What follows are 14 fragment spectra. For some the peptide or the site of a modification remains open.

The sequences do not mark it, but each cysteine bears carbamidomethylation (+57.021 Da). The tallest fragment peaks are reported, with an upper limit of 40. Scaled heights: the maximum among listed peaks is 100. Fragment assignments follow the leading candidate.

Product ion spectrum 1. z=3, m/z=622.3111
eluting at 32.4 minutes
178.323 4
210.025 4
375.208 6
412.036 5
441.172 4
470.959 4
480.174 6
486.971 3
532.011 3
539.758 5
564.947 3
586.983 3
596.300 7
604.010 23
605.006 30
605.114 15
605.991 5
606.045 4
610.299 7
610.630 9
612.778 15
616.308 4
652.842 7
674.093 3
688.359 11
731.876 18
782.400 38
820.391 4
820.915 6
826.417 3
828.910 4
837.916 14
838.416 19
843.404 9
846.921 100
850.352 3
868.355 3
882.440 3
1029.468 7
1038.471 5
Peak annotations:
  539.758 y(8)++
  596.300 y(9)++ +I
  652.842 y(10)++ +L
  688.359 y(11)++ +A
  731.876 y(12)++ +S
  782.400 y(13)++ +T
  846.921 y(14)++ +E
  564.947 y(14)+++
  882.440 y(15)++ +A
  837.916 y(14)-H2O++
  838.416 y(14)-NH3++
  616.308 precursor-H2O+++
Peptide matches:
1) TAETSALIHLNNDFYR: confident
Formula: C82H125N23O27 | Calculated monoisotopic mass: 1863.9115 Da | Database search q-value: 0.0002 | Protein: Poly(ribitol-phosphate) beta-N-acetylglucosaminyltransferase TarS (tarS, A0A0H3JPC6) | Position in protein: 457-472

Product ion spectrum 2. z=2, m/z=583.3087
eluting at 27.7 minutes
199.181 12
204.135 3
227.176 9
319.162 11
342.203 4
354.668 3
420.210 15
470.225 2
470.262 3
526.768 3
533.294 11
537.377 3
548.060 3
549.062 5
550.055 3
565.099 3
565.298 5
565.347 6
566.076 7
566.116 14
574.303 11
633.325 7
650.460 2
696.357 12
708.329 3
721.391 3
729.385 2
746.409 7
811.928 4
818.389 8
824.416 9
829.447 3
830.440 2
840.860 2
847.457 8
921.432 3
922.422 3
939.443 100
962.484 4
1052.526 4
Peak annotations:
  204.135 y(2)+ +GK
  319.162 y(3)+ +N[+0.9840]
  420.210 y(4)+ +T
  533.294 y(5)+ +L
  696.357 y(6)+ +Y
  824.416 y(7)+ +Q
  939.443 y(8)+ +D
  470.225 y(8)++
  1052.526 y(9)+ +I
  526.768 y(9)++
  227.176 b(2)+ +LI
  342.203 b(3)+ +D
  470.262 b(4)+ +Q
  633.325 b(5)+ +Y
  746.409 b(6)+ +L
  847.457 b(7)+ +T
  962.484 b(8)+ +N[+0.9840]
  921.432 y(8)-H2O+
  922.422 y(8)-NH3+
  729.385 b(6)-NH3+
  829.447 b(7)-H2O+
  199.181 a(2)+
  574.303 precursor-H2O++
Peptide matches:
1) LIDQYLTN[+0.9840]GK: confident
Formula: C52H84N12O18 | Calculated monoisotopic mass: 1164.6027 Da | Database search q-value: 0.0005

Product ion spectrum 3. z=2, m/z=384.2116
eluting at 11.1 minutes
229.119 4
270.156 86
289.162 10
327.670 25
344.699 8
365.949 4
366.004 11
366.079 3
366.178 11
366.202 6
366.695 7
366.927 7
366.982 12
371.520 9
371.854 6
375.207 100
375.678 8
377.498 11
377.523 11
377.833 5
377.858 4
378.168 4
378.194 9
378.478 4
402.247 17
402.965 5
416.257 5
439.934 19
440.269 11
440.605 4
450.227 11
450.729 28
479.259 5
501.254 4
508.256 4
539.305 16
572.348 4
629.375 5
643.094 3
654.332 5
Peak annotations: none
Peptide matches: no confident match

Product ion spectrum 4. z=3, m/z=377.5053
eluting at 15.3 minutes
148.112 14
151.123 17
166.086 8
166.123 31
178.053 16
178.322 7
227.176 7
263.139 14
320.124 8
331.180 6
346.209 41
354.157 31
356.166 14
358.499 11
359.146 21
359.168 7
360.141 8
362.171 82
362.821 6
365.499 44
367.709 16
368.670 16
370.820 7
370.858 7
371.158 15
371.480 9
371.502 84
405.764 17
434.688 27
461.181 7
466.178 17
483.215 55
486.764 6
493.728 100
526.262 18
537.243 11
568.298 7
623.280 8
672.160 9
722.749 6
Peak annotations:
  166.086 y(1)+ +F
  263.139 y(2)+ +P
  493.728 y(9)++
  537.243 y(10)++ +S
  358.499 y(10)+++
  434.688 b(9)++
  483.215 b(10)++ +P
  359.168 y(6)-H2O++
  371.502 precursor-H2O+++
Peptide matches:
1) GSGHGTAHYPF: leaning

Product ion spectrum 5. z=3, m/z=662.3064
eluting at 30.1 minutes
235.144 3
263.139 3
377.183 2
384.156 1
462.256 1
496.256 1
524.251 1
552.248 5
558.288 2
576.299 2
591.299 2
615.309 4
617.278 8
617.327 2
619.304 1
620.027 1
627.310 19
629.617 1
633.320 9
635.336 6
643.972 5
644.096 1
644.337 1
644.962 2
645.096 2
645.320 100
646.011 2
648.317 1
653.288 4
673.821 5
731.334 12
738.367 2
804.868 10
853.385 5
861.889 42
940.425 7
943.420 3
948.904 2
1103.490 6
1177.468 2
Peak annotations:
  617.278 y(10)++
  673.821 y(11)++ +I
  731.334 y(12)++ +D
  804.868 y(13)++ +F
  861.889 y(14)++ +N
  943.420 y(15)++ +Y
  263.139 b(2)+ +VY
  377.183 b(3)+ +N
  524.251 b(4)+ +F
  235.144 a(2)+
  496.256 a(4)+
Peptide matches:
1) VYNFDIPQDTESYTHR: fairly confident
Formula: C88H125N23O30 | Calculated monoisotopic mass: 1983.8963 Da | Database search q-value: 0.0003 | Protein: DEAD-box ATP-dependent RNA helicase CshA (cshA, Q99SH6) | Position in protein: 312-327

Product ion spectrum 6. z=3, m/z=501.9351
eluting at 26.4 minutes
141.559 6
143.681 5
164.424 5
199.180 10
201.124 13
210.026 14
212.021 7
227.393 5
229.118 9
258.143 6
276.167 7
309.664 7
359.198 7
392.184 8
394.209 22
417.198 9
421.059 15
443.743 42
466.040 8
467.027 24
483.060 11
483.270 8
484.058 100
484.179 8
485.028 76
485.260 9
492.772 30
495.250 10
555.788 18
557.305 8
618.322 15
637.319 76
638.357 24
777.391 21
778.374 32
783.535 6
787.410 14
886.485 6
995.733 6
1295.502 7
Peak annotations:
  276.167 y(2)+ +TR
  618.322 y(5)+ +LND
  309.664 y(5)++
  359.198 y(6)++ +V
  787.410 b(7)+
  394.209 b(7)++
  886.485 b(8)+ +V
  443.743 b(8)++
  557.305 b(10)++ +LN
Peptide matches:
1) FRPGDTLVLNDTR: tentative

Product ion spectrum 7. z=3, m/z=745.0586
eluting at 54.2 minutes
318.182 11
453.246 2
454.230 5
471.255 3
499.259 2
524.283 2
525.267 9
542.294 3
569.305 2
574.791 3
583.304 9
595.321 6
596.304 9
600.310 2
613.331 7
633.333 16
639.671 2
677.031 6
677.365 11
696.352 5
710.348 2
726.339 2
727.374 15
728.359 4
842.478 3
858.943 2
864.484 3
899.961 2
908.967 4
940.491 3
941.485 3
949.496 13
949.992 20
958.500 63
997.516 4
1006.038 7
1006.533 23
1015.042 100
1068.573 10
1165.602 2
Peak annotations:
  318.182 y(2)+ +LW
  842.478 y(7)+
  1068.573 y(9)+ +PE
  940.491 b(8)+
  997.516 b(9)+ +G
  499.259 b(9)++
  1165.602 b(11)+ +PA
  583.304 b(11)++
  696.352 b(13)++ +PE
  908.967 b(17)++
  958.500 b(18)++ +V
  1015.042 b(19)++ +L
  574.791 b(11)-NH3++
  899.961 b(17)-H2O++
  949.496 b(18)-H2O++
  949.992 b(18)-NH3++
  1006.038 b(19)-H2O++
  1006.533 b(19)-NH3++
  454.230 int. EPNL
Peptide matches:
1) FLHSLDNLGPAPEPNLTVLW: fairly confident
Formula: C105H157N25O29 | Calculated monoisotopic mass: 2232.1579 Da | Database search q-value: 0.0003 | Protein: Formate acetyltransferase (pflB, Q99WZ7) | Position in protein: 352-371

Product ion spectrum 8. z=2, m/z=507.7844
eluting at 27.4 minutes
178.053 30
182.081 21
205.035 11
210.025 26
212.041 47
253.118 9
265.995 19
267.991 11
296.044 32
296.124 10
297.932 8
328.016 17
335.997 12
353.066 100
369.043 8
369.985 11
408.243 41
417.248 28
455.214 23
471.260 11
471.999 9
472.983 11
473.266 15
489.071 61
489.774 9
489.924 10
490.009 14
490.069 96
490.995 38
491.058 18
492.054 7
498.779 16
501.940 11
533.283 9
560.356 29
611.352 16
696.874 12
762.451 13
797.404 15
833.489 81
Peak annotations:
  182.081 y(1)+ +Y
  253.118 y(2)+ +A
  455.214 y(4)+ +TT
  560.356 b(5)+
  762.451 b(7)+ +TT
  833.489 b(8)+ +A
  417.248 b(8)++
  408.243 b(8)-H2O++
  498.779 precursor-H2O++
Peptide matches:
1) LHPLVTTAY: doubtful

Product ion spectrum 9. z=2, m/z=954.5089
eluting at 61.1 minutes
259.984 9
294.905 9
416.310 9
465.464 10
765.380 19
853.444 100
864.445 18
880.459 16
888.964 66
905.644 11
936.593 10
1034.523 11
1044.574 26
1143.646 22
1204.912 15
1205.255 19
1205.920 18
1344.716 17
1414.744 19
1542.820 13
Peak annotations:
  765.380 y(7)+
  864.445 y(8)+ +V
  1044.574 b(10)+
  1143.646 b(11)+ +V
  1414.744 b(14)+ +EAA
  1542.820 b(15)+ +Q
Peptide matches:
1) VFLLGATNEVVEAAQYAL: tentative

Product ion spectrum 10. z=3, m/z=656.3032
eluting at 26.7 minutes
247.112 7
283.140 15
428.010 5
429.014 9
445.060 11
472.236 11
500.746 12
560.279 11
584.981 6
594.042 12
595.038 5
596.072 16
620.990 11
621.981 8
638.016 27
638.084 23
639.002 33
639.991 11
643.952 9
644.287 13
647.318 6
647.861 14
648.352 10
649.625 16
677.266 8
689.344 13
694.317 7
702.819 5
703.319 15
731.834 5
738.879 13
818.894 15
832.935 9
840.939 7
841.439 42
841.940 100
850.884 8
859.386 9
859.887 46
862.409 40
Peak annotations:
  472.236 y(9)++
  500.746 y(10)++ +G
  689.344 y(13)++ +TYI
  738.879 y(14)++ +V
  818.894 y(15)++ +C
  862.409 y(16)++ +S
Peptide matches:
1) DGASCVTYIGPN[+0.9840]GAGHYVK: leaning

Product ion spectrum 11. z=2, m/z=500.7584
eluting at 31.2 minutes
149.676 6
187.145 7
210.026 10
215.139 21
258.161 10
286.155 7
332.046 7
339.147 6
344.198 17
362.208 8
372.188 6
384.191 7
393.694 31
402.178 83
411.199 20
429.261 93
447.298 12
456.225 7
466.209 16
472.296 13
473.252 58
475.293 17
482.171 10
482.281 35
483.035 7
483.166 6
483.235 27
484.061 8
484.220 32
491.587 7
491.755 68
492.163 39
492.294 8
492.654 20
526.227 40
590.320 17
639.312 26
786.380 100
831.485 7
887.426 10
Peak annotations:
  411.199 y(4)+
  526.227 y(5)+ +D
  639.312 y(6)+ +L
  786.380 y(7)+ +F
  393.694 y(7)++
  887.426 y(8)+ +T
  215.139 b(2)+ +IT
  362.208 b(3)+ +F
  475.293 b(4)+ +L
  590.320 b(5)+ +D
  344.198 b(3)-H2O+
  187.145 a(2)+
  447.298 a(4)+
  491.755 precursor-H2O++
Peptide matches:
1) ITFLDTPGH: confident
Formula: C46H69N11O14 | Calculated monoisotopic mass: 999.5025 Da | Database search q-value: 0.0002 | Protein: Translation initiation factor IF-2 (infB, P65133) | Position in protein: 258-266

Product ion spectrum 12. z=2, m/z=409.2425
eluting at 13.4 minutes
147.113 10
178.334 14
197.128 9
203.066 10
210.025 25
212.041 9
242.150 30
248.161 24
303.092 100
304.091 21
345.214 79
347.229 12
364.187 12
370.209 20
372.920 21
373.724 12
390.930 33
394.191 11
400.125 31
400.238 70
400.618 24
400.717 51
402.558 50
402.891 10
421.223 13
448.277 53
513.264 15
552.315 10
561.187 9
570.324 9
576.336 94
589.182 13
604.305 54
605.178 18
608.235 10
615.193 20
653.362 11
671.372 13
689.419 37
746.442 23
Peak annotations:
  147.113 y(1)+ +K
  248.161 y(2)+ +T
  347.229 y(3)+ +V
  448.277 y(4)+ +T
  576.336 y(5)+ +Q
  689.419 y(6)+ +L
  345.214 y(6)++
  746.442 y(7)+ +G
  373.724 y(7)++
  242.150 b(3)+ +AGL
  370.209 b(4)+ +Q
  570.324 b(6)+ +TV
  671.372 b(7)+ +T
  552.315 b(6)-H2O+
  653.362 b(7)-H2O+
  400.238 precursor-H2O++
Peptide matches:
1) AGLQTVTK: confident
Formula: C35H64N10O12 | Calculated monoisotopic mass: 816.4705 Da | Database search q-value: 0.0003 | Protein: Type II NADH:quinone oxidoreductase (SAV0941, Q99VE0) | Position in protein: 16-23

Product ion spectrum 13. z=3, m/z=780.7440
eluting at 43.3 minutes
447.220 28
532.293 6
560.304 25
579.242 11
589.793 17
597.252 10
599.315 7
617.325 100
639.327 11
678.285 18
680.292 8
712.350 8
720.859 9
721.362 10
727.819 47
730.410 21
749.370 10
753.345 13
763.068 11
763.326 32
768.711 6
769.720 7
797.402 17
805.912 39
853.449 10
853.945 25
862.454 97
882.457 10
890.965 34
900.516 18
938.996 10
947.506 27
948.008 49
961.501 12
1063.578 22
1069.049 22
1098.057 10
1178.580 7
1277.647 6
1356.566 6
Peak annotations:
  447.220 y(5)+
  560.304 y(6)+ +I
  617.325 y(7)+ +G
  730.410 y(8)+ +L
  900.516 y(10)+ +GL
  1063.578 y(11)+ +Y
  532.293 y(11)++
  1178.580 b(10)+
  589.793 b(10)++
  1277.647 b(11)+ +V
  639.327 b(11)++
  720.859 b(12)++ +Y
  749.370 b(13)++ +G
  805.912 b(14)++ +L
  862.454 b(15)++ +L
  890.965 b(16)++ +G
  947.506 b(17)++ +I
  1069.049 b(20)++ +N[+0.9840]GA
  712.350 b(12)-NH3++
  797.402 b(14)-NH3++
  853.449 b(15)-H2O++
  853.945 b(15)-NH3++
  882.457 b(16)-NH3++
  938.996 b(17)-NH3++
  721.362 b(12)++ isotope
  948.008 b(17)++ isotope
Peptide matches:
1) HINITLENNEVYGLLGIN[+0.9840]GAGK: leaning

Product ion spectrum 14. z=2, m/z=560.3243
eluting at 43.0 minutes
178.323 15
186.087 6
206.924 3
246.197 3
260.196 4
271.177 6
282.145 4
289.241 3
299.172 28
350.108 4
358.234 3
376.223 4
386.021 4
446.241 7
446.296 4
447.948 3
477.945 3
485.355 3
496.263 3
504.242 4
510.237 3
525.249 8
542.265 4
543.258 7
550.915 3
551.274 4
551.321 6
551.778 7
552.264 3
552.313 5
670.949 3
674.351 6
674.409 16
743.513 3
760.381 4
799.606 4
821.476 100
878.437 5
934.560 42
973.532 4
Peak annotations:
  260.196 y(2)+ +LK
  446.296 y(4)+ +SV
  674.409 y(6)+ +DI
  821.476 y(7)+ +F
  934.560 y(8)+ +L
  186.087 b(2)+ +NA
  299.172 b(3)+ +L
  446.241 b(4)+ +F
  674.351 b(6)+ +DI
  973.532 b(9)+ +SVL
  282.145 b(3)-NH3+
  543.258 b(5)-H2O+
  271.177 a(3)+
  551.321 precursor-H2O++
Peptide matches:
1) NALFDISVLK: confident
Formula: C52H86N12O15 | Calculated monoisotopic mass: 1118.6336 Da | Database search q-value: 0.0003 | Protein: ATP-dependent helicase (dnaQ, A0A068DYF6) | Position in protein: 91-100

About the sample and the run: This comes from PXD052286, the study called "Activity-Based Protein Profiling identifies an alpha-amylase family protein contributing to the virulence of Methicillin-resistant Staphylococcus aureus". Source organism: Staphylococcus aureus. Activity-based protein profiling was used to find active retaining glycosidases in methicillin-resistant Staphylococcus aureus as possible drug targets. Live USA300 JE2 cells were labelled with a cocktail of three biotinylated glycosidase probes or with DMSO vehicle, in three biological replicates, and the probe-bound proteins were enriched on streptavidin and identified by LC-MS/MS. Candidate enzymes were then tested by CRISPRi silencing for growth, biofilm formation and virulence. Experimental condition: strain: USA300 JE2; material: cells; medium: tryptic soy agar with 100 mM MgCl2; time: 24 h growth; extract: streptavidin enrichment of probe-labelled proteins. The protease here was trypsin. The instrument was LTQ Orbitrap, and the fragmentation method was CID.